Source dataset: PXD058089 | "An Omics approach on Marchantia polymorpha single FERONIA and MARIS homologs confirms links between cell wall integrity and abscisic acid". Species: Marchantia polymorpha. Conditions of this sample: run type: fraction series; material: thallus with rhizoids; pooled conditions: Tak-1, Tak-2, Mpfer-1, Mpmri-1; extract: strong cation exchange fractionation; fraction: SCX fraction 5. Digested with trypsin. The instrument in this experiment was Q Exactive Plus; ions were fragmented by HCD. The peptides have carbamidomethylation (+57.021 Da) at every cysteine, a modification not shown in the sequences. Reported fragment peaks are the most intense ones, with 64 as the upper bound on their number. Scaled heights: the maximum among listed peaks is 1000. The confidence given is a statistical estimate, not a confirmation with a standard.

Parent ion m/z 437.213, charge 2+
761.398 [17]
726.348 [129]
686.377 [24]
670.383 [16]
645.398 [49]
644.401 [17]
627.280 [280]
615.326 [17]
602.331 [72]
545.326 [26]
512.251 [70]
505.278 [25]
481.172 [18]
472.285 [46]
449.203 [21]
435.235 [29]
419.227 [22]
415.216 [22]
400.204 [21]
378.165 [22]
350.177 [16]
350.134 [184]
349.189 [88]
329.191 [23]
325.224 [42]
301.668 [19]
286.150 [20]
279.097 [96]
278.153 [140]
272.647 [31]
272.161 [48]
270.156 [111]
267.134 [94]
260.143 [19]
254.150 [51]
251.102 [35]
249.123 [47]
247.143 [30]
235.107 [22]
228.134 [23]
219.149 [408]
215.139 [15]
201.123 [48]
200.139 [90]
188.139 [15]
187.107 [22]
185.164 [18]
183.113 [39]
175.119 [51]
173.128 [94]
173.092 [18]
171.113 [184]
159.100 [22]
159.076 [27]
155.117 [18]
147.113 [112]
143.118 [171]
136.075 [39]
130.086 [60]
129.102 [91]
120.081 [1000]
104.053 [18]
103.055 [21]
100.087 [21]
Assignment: FVDYAMK (99%)
Calculated monoisotopic mass: 872.4102 Da; Share of listed intensity explained: 62%
Peak assignments:
761.398 [17] (unassigned)
726.348 [129] (y6)
686.377 [24] (unassigned)
670.383 [16] (unassigned)
645.398 [49] (unassigned)
644.401 [17] (unassigned)
627.280 [280] (y5)
615.326 [17] (unassigned)
602.331 [72] (unassigned)
545.326 [26] (unassigned)
512.251 [70] (y4)
505.278 [25] (unassigned)
481.172 [18] (internal-DYAM)
472.285 [46] (unassigned)
449.203 [21] (internal-VDYA)
435.235 [29] (unassigned)
419.227 [22] (unassigned)
415.216 [22] (unassigned)
400.204 [21] (unassigned)
378.165 [22] (internal-VDY)
350.177 [16] (unassigned)
350.134 [184] (internal-DYA)
349.189 [88] (y3)
329.191 [23] (unassigned)
325.224 [42] (unassigned)
301.668 [19] (unassigned)
286.150 [20] (unassigned)
279.097 [96] (internal-DY)
278.153 [140] (y2)
272.647 [31] (unassigned)
272.161 [48] (unassigned)
270.156 [111] (unassigned)
267.134 [94] (unassigned)
260.143 [19] (y2-H2O)
254.150 [51] (unassigned)
251.102 [35] (internal-DY-CO)
249.123 [47] (unassigned)
247.143 [30] (b2)
235.107 [22] (internal-YA)
228.134 [23] (unassigned)
219.149 [408] (a2)
215.139 [15] (unassigned)
201.123 [48] (unassigned)
200.139 [90] (unassigned)
188.139 [15] (unassigned)
187.107 [22] (unassigned)
185.164 [18] (unassigned)
183.113 [39] (unassigned)
175.119 [51] (unassigned)
173.128 [94] (unassigned)
173.092 [18] (unassigned)
171.113 [184] (unassigned)
159.100 [22] (unassigned)
159.076 [27] (unassigned)
155.117 [18] (unassigned)
147.113 [112] (y1)
143.118 [171] (unassigned)
136.075 [39] (immonium Y)
130.086 [60] (y1-NH3)
129.102 [91] (y1-H2O)
120.081 [1000] (immonium F)
104.053 [18] (immonium M)
103.055 [21] (unassigned)
100.087 [21] (unassigned)